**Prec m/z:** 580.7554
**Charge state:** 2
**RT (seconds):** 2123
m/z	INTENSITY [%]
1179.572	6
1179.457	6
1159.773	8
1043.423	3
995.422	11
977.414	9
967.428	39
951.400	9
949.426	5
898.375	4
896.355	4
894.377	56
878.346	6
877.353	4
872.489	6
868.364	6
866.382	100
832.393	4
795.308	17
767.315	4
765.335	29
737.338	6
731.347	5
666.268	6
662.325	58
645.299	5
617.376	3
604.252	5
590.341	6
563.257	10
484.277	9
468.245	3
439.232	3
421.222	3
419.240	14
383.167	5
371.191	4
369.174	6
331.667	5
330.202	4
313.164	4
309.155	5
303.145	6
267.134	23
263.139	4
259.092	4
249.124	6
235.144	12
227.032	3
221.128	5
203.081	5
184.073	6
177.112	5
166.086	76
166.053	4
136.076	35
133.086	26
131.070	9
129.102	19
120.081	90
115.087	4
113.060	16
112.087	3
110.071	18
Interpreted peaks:
112.087: imm R-NH3
120.081: imm F
136.076: imm Y
166.086: y1+
235.144: a2+
249.124: y2-H2O+
263.139: b2+
267.134: y2+
331.667: b5++
383.167: b6++
419.240: b3+
563.257: int(YRQD)
645.299: b5-NH3+
662.325: b5+
737.338: a6+
765.335: b6+
866.382: a7+
877.353: b7-NH3+
894.377: b7+
898.375: y7+
967.428: a8+
977.414: b8-H2O+
995.422: b8+
1043.423: y8-H2O+
Putative peptide: VYRQDCETF
Estimated probability: 99%
Monoisotopic mass: 1159.4968 Da
Error: -0.5 ppm
Share of listed intensity explained: 69%
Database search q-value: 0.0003
Protein's organism: Homo sapiens
Neutral mass: 1159.496 Da
Residues the ladder does not order: V1-Y2, Q4-D5

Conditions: The biological material was derived from Homo sapiens. Sample conditions: material: lung tumor tissue; clinical group: non-small cell lung carcinoma; extract: MHC class I immunoprecipitation (W6/32), eluted peptides. These are peptides measured without any protease digest. Data acquired on orbitrap.